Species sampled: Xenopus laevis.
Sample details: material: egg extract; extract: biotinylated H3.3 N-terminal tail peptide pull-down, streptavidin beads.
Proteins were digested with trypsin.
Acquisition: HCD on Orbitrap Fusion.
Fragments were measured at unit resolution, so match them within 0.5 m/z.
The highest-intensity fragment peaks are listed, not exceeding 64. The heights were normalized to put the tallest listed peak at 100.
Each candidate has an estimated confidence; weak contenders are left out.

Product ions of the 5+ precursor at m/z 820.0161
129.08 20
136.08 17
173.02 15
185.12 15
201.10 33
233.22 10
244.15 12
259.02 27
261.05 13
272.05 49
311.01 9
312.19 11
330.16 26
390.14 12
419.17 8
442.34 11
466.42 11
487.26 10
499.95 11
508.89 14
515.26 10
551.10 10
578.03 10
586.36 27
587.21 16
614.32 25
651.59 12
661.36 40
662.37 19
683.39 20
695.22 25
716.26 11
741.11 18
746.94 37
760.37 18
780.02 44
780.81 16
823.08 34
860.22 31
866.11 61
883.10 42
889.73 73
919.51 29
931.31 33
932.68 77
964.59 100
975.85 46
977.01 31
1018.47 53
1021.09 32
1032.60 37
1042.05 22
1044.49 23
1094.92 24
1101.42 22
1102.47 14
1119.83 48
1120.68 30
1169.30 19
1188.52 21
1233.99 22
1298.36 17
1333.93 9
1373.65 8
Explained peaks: 390.14 [y3] | 466.42 [b8²⁺] | 487.26 [a4] | 515.26 [b4] | 586.36 [y5-H2O or a5] | 614.32 [b5] | 651.59 [b12²⁺] | 661.36 [y6] | 662.37 [y6 isotope] | 746.94 [y20³⁺] | 760.37 [y7] | 780.02 [y21³⁺] | 823.08 [y22³⁺] | 866.11 [y23³⁺] | 889.73 [y24³⁺] | 931.31 [b8] | 932.68 [y25³⁺] | 964.59 [b26³⁺] | 975.85 [y26³⁺] | 1018.47 [y28³⁺] | 1042.05 [y18²⁺] | 1044.49 [b9] | 1101.42 [b10] | 1102.47 [b10 isotope] | 1119.83 [y20²⁺] | 1169.30 [y21²⁺] | 1188.52 [b22-H2O²⁺ or y11-NH3] | 1233.99 [y22²⁺] | 1298.36 [y23²⁺] | 1333.93 [y24²⁺]
Best candidate: TFEHVTSEIGAEEAEEVGVEHLLRDIKDTTVGTLSQR (near certain)
Calculated mass: 4095.0396 Da | Precursor error: +1.1 ppm | Matched intensity: 58% | Bond coverage: 17 of 36 | Residues the ladder does not order: T1-H4, T6-E8, G18-V19, E20-I26, K27-T30, G32-L34, S35-R37